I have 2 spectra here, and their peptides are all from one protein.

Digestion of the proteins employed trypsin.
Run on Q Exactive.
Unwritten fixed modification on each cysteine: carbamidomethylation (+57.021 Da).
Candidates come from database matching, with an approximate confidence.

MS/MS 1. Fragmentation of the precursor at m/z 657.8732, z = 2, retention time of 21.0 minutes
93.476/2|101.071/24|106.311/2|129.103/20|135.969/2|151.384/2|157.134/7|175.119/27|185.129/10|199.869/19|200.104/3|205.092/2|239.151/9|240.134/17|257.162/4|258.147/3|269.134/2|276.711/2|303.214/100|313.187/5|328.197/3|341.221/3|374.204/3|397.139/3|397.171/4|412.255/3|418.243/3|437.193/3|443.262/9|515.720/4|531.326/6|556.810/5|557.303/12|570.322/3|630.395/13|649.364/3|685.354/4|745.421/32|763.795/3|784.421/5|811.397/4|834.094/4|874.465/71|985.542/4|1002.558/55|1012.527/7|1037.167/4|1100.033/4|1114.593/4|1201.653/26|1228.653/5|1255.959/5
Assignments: 175.119 [y1 +R], 303.214 [y2 +K], 418.243 [y3 +D], 531.326 [y4 +L], 630.395 [y5 +V], 745.421 [y6 +D], 874.465 [y7 +E], 1002.558 [y8 +K], 1201.653 [y10 +AQ], 185.129 [b2 +LA], 313.187 [b3 +Q], 570.322 [b5 +KE], 685.354 [b6 +D], 784.421 [b7 +V], 1012.527 [b9 +LD], 985.542 [y8-NH3], 556.810 [y9-H2O++], 557.303 [y9-NH3++], 157.134 [a2], 649.364 [prec-NH3++], 200.104 [int AQ], 240.134 [int KE-H2O], 257.162 [int QK], 258.147 [int KE], 328.197 [int AQK], 101.071 [immonium Q]
Proposed sequence: LAQKEDVLDKR [confident, 99%]

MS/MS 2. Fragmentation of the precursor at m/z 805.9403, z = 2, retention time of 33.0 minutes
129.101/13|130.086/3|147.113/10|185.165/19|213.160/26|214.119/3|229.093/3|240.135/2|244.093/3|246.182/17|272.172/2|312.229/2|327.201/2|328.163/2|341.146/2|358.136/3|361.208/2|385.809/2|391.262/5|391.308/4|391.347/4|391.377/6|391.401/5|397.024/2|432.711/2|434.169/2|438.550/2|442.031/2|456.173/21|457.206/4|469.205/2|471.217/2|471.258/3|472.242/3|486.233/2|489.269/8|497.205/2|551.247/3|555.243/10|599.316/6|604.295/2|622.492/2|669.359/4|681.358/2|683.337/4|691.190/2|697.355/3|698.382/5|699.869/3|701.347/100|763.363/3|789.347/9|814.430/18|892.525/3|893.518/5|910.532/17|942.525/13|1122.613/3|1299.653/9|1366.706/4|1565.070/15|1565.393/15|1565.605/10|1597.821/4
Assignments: 147.113 [y1 +K], 246.182 [y2 +V], 361.208 [y3 +D], 489.269 [y4 +Q], 604.295 [y5 +D], 701.347 [y6 +P], 814.430 [y7 +I], 942.525 [y8 +K], 1299.653 [y11 +NNE], 699.869 [y12++ +V], 213.160 [b2 +VL], 312.229 [b3 +V], 669.359 [b6 +NNE], 910.532 [b8 +KI], 1122.613 [b10 +PD], 129.101 [y1-H2O], 130.086 [y1-NH3], 471.258 [y4-H2O], 472.242 [y4-NH3], 683.337 [y6-H2O], 892.525 [b8-H2O], 893.518 [b8-NH3], 185.165 [a2], 214.119 [int VN], 229.093 [int NN], 244.093 [int NE], 327.201 [int LVN], 328.163 [int VNN], 341.146 [int PDQ], 358.136 [int NNE], 456.173 [int PDQD], 457.206 [int VNNE], 486.233 [int NNEK], 555.243 [int PDQDV]
Proposed sequence: VLVNNEKIPDQDVK [confident, 99%]

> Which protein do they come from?
Ribonuclease Y (rny, A0A0B7GVG2, Treponema phagedenis).

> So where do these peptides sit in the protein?
LAQKEDVLDKR (89-99), VLVNNEKIPDQDVK (463-476).

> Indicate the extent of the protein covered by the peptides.
25 of 511 residues, which is 5%.